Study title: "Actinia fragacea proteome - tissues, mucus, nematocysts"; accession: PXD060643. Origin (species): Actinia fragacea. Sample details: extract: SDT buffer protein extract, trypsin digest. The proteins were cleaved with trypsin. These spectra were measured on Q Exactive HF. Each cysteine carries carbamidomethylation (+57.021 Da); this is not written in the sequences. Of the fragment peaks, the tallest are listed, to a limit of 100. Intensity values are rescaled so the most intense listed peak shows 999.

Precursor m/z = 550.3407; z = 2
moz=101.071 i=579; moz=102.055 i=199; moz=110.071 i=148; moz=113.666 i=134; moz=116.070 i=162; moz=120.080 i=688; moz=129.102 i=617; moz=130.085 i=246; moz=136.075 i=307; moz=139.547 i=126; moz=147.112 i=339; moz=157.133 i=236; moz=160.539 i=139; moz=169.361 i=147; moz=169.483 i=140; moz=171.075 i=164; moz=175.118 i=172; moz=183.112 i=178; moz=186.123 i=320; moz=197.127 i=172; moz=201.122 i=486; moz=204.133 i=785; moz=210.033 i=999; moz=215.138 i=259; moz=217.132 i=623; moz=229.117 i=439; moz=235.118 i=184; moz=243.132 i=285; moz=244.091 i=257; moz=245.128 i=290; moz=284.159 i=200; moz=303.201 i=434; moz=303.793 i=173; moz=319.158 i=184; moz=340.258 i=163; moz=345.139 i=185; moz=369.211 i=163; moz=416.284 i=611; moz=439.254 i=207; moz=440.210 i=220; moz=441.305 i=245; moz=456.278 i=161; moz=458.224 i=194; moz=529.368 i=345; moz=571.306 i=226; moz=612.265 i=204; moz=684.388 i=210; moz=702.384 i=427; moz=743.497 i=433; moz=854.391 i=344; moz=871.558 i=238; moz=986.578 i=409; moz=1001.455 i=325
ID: IDQTLLLVGK (prob. 0.99)
Modifications: none; Monoisotopic mass: 1098.6649 Da; Precursor error: +1.8 ppm; Explained intensity: 49%; Backbone bonds with an ion: 9 of 9; From protein: Aminopeptidase W07G4.4 (LOC116302420, A0A6P8IMG4); Protein positions: 253-262; Order not shown by the fragments: none
Peak identities:
y2	204.133
y1-H2O	129.102
y4	416.284
immonium Q	101.071
a2	201.122
b2	229.117
y3	303.201
y7	743.497
y9	986.578
y5	529.368
y1	147.112
y2-H2O	186.123
y1-NH3	130.085
int. TLLL	441.305
y8	871.558
b5	571.306
b4-H2O	440.210
b6	684.388
b4	458.224
int. DQT	345.139
int. LLL	340.258
int. QTLL	456.278